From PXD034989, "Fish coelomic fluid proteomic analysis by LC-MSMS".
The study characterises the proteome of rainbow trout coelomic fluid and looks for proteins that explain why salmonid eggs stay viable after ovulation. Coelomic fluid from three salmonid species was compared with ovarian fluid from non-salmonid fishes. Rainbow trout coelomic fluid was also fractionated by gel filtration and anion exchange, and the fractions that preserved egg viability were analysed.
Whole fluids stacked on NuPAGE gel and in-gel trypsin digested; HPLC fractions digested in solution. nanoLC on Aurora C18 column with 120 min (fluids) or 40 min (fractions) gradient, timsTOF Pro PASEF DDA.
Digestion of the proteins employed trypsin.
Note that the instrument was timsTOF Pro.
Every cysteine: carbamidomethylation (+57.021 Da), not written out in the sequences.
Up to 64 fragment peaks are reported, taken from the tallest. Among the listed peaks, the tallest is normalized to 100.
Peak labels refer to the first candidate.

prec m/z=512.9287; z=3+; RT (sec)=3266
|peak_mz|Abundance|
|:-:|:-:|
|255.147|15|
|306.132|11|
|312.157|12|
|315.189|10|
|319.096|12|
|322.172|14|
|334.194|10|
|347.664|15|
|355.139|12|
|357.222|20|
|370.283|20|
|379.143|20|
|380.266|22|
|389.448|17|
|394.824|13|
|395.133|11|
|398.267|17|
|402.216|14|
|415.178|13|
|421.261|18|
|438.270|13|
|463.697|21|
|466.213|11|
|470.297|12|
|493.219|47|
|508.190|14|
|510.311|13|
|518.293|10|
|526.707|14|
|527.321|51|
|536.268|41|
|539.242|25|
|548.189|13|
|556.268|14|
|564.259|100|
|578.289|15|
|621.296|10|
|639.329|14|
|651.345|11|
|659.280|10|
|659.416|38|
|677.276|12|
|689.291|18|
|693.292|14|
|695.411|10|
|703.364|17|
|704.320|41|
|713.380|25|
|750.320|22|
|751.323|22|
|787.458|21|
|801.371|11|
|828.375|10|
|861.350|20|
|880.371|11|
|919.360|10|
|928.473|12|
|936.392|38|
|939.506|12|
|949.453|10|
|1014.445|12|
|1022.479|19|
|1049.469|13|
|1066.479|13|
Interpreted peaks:
564.259 b5
493.219 b4
936.392 b9
750.320 b7
787.458 y7
379.143 internal FCA
861.350 b8-H2O
693.292 b6
1049.469 b10
470.297 y4-H2O
919.360 b9-NH3
Likeliest peptide: KGFCAEGEGLKVEI, 90%
Formula: C67H109N17O22S
Calculated monoisotopic mass: 1535.7654 Da
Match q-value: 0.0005
Precursor neutral mass: 1535.764 Da